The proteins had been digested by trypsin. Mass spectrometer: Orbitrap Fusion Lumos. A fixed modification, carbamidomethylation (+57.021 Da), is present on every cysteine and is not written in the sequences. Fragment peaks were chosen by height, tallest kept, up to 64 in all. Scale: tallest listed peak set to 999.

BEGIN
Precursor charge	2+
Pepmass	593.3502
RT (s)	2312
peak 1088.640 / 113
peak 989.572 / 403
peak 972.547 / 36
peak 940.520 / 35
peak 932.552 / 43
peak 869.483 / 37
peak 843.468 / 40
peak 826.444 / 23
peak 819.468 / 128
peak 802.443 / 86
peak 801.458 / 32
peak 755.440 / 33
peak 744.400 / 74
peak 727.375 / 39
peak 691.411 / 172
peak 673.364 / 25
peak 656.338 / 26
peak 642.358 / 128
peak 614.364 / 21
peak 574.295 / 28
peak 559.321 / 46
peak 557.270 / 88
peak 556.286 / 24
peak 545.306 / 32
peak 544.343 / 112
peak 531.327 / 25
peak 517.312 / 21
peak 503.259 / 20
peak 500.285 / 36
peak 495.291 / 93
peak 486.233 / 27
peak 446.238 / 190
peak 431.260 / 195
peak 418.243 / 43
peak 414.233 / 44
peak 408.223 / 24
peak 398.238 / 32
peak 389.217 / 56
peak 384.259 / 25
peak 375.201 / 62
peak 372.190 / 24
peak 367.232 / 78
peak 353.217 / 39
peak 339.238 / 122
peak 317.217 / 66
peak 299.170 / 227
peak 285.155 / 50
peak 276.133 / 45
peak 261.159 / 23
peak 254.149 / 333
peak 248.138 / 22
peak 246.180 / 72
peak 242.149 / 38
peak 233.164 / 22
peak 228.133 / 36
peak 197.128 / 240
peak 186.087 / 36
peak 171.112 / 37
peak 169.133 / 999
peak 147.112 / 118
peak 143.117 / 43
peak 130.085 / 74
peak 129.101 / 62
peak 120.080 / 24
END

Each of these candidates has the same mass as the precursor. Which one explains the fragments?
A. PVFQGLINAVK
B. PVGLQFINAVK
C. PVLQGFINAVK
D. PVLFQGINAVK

B
Matching b and y ions: 13 for A, 18 for B, 14 for C and 13 for D.

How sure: near certain
Assignments: imm(F) 120.080 | y_1-H2O 129.101 | y_1-NH3 130.085 | internal GL-CO 143.117 | y_1 147.112 | a_2 169.133 | internal GL 171.112 | internal NA 186.087 | b_2 197.128 | internal IN 228.133 | internal FI-CO 233.164 | internal LQ 242.149 | y_2 246.180 | internal QF-CO 248.138 | b_3 254.149 | internal FI 261.159 | internal QF 276.133 | internal NAV 285.155 | internal GLQ 299.170 | y_3 317.217 | a_4 339.238 | b_4 367.232 | internal FIN 375.201 | internal LQF 389.217 | internal VGLQ 398.238 | y_4-NH3 414.233 | y_4 431.260 | internal GLQF 446.238 | b_5 495.291 | internal QFIN 503.259 | y_5 544.343 | a_6 614.364 | b_6 642.358 | y_6 691.411 | b_7 755.440 | y_7-NH3 802.443 | y_7 819.468 | b_8 869.483 | y_8 932.552 | b_9 940.520 | y_9-NH3 972.547 | y_9 989.572 | y_10 1088.640